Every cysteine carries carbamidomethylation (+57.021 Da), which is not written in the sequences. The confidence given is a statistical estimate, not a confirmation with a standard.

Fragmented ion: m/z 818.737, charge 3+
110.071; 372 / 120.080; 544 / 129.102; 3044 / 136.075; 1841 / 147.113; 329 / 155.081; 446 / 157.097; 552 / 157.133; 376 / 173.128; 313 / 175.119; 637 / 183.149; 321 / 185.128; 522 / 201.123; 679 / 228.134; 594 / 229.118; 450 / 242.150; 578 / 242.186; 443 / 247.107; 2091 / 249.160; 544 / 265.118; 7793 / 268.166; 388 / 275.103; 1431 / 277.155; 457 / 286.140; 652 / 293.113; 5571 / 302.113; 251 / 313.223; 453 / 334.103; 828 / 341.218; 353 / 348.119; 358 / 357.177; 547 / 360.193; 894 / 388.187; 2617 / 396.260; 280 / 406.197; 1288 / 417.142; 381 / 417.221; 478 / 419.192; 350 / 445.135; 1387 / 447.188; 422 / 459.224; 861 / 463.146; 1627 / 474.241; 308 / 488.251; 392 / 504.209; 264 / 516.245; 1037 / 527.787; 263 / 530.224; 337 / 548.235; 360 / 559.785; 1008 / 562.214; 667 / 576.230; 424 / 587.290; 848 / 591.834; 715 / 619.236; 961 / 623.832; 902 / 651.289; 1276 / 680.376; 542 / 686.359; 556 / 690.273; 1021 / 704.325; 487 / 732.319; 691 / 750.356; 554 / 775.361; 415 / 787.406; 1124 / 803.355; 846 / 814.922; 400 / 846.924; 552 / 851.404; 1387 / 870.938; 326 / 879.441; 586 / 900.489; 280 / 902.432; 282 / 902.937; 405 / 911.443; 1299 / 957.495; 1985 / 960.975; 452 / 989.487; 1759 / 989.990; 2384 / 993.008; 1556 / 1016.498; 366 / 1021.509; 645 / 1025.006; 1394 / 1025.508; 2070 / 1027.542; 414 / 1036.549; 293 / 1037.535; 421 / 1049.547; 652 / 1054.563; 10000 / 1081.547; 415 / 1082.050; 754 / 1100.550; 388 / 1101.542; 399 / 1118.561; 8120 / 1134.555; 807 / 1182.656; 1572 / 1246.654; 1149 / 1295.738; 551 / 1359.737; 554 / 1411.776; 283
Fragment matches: 1054.563 is y11-CH4SO, 1118.561 is y11, 265.118 is a2, 293.113 is b2, 129.102 is int GV-CO, 388.187 is b3-H2O, 989.990 is y18²⁺ isotope, 1025.508 is y19²⁺ isotope, 957.495 is y18-CH4SO²⁺, 136.075 is immonium Y, 989.487 is y18²⁺, 463.146 is int EW[+31.9898]D, 1182.656 is y12-CH4SO, 993.008 is y19-CH4SO²⁺, 275.103 is b2-H2O, 1025.006 is y19²⁺, 445.135 is int EW[+31.9898]D-H2O, 851.404 is y8, 911.443 is y16²⁺, 406.197 is b3, 651.289 is y6, 1246.654 is y12, 787.406 is y8-CH4SO, 516.245 is b5-H2O, 559.785 is y11²⁺, 623.832 is y12²⁺, 459.224 is b4-H2O, 587.290 is y6-CH4SO, 334.103 is int W[+31.9898]D, 1082.050 is y20²⁺ isotope, 591.834 is y12-CH4SO²⁺, 201.123 is int TV, 562.214 is int VEW[+31.9898]D, 286.140 is int GVE, 1049.547 is y20-CH4SO²⁺, 1021.509 is y10, 175.119 is y1, 228.134 is int AGV, 879.441 is y16-CH4SO²⁺, 242.150 is int LAG, 686.359 is y7-CH4SO, 750.356 is y7, 1359.737 is y13, 157.097 is int GV, 846.924 is y15²⁺, 1295.738 is y13-CH4SO, 357.177 is int AGVE, 249.160 is int YL-CO, 680.376 is y13²⁺, 185.128 is int LA, 417.221 is y4, 277.155 is int YL, 960.975 is y17²⁺, 229.118 is int VE, 155.081 is int PG, 242.186 is int IK, 576.230 is int EW[+31.9898]DI, 447.188 is int VEW[+31.9898], 1081.547 is y20²⁺, 902.937 is y16-NH3²⁺, 814.922 is y15-CH4SO²⁺, 1101.542 is y11-NH3, 268.166 is int PGI, 1100.550 is y11-H2O, 157.133 is int LA-CO, 1016.498 is y19-NH3²⁺, 348.119 is int EW[+31.9898], 341.218 is int LAGV, 173.128 is int TV-CO, 902.432 is y16-H2O²⁺, 396.260 is int IKPG, 900.489 is y9-CH4SO, 504.209 is int GVEW[+31.9898], 527.787 is y11-CH4SO²⁺
Plausible peptides:
- EYLAGVEW[+31.9898]DIKPGITVSM[+15.9949]GGQR, probability 0.90
Mods: dioxidation on W8 and oxidation on M18 | Elemental formula: C107H168N28O36S | Share of listed intensity explained: 86% | Cleavages seen: 15 of 21 | Observed mass: 2453.189 Da | Order not shown by the fragments: E1-Y2, W8-D9, G13-I14, S17-M18, G19-Q21

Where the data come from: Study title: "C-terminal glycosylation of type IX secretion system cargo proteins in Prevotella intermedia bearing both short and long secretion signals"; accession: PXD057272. Origin (species): Prevotella intermedia ATCC 25611 = DSM 20706. Sample details: strain: ATCC 25611; medium: brain-heart infusion and tryptic soy broth with hemin, vitamin K and cysteine; time: 24 h growth. Proteins were digested with trypsin. The mass spectrometer used for acquisition was Orbitrap Fusion Lumos.